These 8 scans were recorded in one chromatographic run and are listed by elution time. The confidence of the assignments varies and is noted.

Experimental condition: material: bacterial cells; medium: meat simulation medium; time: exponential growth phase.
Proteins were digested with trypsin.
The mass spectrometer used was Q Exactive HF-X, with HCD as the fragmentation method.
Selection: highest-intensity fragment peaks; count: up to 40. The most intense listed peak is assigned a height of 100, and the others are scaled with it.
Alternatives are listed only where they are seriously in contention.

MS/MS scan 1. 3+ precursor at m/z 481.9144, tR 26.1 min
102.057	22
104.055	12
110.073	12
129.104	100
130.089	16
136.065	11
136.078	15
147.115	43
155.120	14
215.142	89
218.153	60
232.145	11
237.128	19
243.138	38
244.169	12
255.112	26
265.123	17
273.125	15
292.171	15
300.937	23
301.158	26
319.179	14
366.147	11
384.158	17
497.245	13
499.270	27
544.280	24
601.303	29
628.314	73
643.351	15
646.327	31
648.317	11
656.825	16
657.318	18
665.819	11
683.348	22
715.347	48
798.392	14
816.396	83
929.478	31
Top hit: IENGTITSETGH(+57.02)K 0.70; else anything else 0.30
Annotated peaks: 102.057 = imm. E, 110.073 = imm. H, 129.104 = y1-H2O, 130.089 = y1-NH3, 147.115 = y1, 215.142 = a2, 243.138 = b2, 255.112 = internal-NGT-H2O, 273.125 = internal-NGT, 497.245 = b5-H2O, 499.270 = y4, 544.280 = y10²⁺, 601.303 = y11²⁺, 628.314 = y5, 656.825 = y12-H2O²⁺, 665.819 = y12²⁺, 715.347 = y6, 798.392 = y7-H2O, 816.396 = y7, 929.478 = y8

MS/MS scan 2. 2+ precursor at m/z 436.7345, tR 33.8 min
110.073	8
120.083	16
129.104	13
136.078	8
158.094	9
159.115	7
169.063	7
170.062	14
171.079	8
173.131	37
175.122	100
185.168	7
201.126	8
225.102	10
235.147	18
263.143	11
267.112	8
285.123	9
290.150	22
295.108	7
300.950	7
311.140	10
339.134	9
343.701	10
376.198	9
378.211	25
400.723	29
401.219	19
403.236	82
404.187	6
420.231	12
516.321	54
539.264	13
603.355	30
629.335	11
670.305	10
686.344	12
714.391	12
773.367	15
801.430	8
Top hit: AN(-17.03)TSILDR 0.75; else anything else 0.25
Annotated peaks: 158.094 = y1-NH3, 169.063 = b2, 173.131 = internal-SI-CO, 175.122 = y1, 201.126 = internal-SI, 290.150 = y2, 339.134 = b4-H2O, 343.701 = y6-H2O²⁺, 401.219 = y7²⁺, 403.236 = y3, 516.321 = y4, 603.355 = y5

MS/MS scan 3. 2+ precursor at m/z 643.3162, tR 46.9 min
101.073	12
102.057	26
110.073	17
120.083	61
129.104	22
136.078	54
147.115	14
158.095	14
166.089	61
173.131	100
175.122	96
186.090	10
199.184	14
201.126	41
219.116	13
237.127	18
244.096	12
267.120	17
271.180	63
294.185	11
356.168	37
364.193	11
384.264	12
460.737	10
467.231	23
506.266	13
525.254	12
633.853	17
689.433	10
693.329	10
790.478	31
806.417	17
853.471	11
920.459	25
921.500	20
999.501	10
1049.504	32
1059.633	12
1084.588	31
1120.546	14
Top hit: SELHPEINEAF 0.99
Modified residues: none
Error: +14.9 ppm
From protein: Small ribosomal subunit protein uS4 (rpsD, A0A1D2KMZ7)
Species: Brochothrix thermosphacta
Annotated peaks: 102.057 = imm. E, 110.073 = imm. H, 120.083 = imm. F, 166.089 = y1, 219.116 = y2-H2O, 237.127 = y2, 460.737 = b8²⁺, 467.231 = b4, 525.254 = b9²⁺, 693.329 = b6, 806.417 = b7, 920.459 = b8, 1049.504 = b9, 1120.546 = b10

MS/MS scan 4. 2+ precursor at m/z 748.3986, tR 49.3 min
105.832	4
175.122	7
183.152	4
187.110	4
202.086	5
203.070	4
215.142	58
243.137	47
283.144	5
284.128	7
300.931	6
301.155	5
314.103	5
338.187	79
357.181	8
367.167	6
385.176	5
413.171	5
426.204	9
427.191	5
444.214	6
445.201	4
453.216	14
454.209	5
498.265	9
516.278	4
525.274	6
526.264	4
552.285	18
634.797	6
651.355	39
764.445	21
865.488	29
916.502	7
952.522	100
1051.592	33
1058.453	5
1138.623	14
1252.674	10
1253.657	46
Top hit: LENSVSTIVVDYR as its M+1 isotope 0.85; else LEN(+0.98)SVSTIVVDYR 0.05
A deamidated peptide is hard to tell from a heavier isotope of the unmodified one.
Modified residues: none
From protein: Large ribosomal subunit protein uL10 (rplJ, A0A1D2L463)
Species: Brochothrix thermosphacta
Annotated peaks for the leading candidate: 175.122 = y1, 187.110 = internal-SV, 202.086 = internal-NS, 215.142 = a2, 243.137 = b2, 283.144 = internal-NSV-H2O, 301.155 = internal-NSV, 338.187 = y2, 357.181 = b3, 426.204 = b4-H2O, 427.191 = b4-NH3, 444.214 = b4, 453.216 = y3, 525.274 = b5-H2O, 552.285 = y4, 651.355 = y5, 764.445 = y6, 865.488 = y7, 952.522 = y8, 1051.592 = y9, 1138.623 = y10, 1252.674 = y11

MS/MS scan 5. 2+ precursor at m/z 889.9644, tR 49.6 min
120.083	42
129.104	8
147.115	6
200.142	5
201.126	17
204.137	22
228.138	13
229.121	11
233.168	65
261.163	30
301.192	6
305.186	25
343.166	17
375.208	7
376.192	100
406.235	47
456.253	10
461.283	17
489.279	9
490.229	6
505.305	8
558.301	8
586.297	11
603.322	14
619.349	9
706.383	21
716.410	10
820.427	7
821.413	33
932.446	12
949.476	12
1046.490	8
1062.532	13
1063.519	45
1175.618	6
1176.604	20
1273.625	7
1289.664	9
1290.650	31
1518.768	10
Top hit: FIDINLNQN(+0.98)SNVTTGK 0.98
Modified residues: deamidation on N9
Error: +16.6 ppm
From protein: CTP synthase (pyrG, A0A1D2JY35)
Species: Brochothrix thermosphacta
Annotated peaks: 120.083 = imm. F, 129.104 = y1-H2O, 147.115 = y1, 200.142 = internal-IN-CO, 201.126 = internal-VT, 204.137 = y2, 228.138 = internal-IN, 229.121 = internal-ID, 233.168 = a2, 261.163 = b2, 305.186 = y3, 343.166 = internal-DIN, 376.192 = b3, 406.235 = y4, 456.253 = internal-IDIN, 461.283 = a4, 489.279 = b4, 505.305 = y5, 586.297 = b5-NH3, 603.322 = b5, 619.349 = y6, 706.383 = y7, 716.410 = b6, 821.413 = y8, 932.446 = y9-NH3, 949.476 = y9, 1046.490 = y10-NH3, 1063.519 = y10, 1176.604 = y11, 1273.625 = y12-NH3, 1290.650 = y12, 1518.768 = y14

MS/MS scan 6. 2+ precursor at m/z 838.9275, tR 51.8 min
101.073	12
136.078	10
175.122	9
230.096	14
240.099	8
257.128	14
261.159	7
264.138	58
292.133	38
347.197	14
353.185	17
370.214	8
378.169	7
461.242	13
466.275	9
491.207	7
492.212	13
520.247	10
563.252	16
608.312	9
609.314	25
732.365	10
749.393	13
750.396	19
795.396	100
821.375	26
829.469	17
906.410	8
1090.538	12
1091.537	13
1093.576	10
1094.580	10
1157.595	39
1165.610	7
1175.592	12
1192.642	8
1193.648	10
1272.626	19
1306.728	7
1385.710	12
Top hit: (+57.02)-AYIDPNTLGELEER 0.35; else anything else 0.65
Annotated peaks: 101.073 = a1, 136.078 = imm. Y, 175.122 = y1, 264.138 = a2, 292.133 = b2, 520.247 = b4, 732.365 = y6, 1157.595 = y10, 1272.626 = y11, 1385.710 = y12

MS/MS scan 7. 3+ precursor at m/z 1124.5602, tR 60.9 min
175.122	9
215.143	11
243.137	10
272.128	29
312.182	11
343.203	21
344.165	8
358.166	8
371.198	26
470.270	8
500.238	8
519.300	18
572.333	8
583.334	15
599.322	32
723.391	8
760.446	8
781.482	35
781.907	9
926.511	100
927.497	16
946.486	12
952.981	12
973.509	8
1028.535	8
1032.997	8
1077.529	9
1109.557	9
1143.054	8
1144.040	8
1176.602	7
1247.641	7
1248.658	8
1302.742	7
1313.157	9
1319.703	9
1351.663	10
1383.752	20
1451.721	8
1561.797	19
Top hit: VGDVVEFGGLLGYC(+57.02)PVM(+15.99)PINQYSSAEFIHR as its M+1 isotope 0.90
Modified residues: carbamidomethylation on C14 and oxidation on M17
From protein: UPF0210 protein BTBSAS_10170 (BTBSAS_10170, A0A1D2KX52)
Species: Brochothrix thermosphacta
Annotated peaks: 175.122 = y1, 272.128 = b3, 312.182 = y2, 343.203 = a4, 371.198 = b4, 470.270 = b5, 572.333 = y4, 599.322 = b6, 946.486 = y8, 952.981 = y16²⁺, 973.509 = b10, 1032.997 = y17²⁺, 1109.557 = y9, 1143.054 = y19²⁺, 1313.157 = y23²⁺, 1351.663 = y11, 1561.797 = y13

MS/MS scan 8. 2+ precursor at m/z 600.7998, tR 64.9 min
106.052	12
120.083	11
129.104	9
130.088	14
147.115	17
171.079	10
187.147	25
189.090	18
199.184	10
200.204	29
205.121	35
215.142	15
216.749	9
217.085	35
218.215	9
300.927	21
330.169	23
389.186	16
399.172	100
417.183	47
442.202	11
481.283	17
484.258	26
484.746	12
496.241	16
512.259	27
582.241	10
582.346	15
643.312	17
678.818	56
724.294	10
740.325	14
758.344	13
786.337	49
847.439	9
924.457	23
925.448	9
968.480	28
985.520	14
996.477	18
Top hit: TDLLDFGPIVS, carrying an aluminium ion in place of three protons (+23.958 Da) at an undetermined site 0.90
From protein: FeS cluster biogenesis domain-containing protein (BTBSAS_10157, A0A1D2K8N2)
Species: Brochothrix thermosphacta
Annotated peaks: 106.052 = y1, 120.083 = imm. F, 189.090 = a2, 205.121 = y2, 217.085 = b2, 330.169 = b3, 582.241 = b5, 740.325 = y7-H2O, 758.344 = y7, 786.337 = b7, 968.480 = a9, 996.477 = b9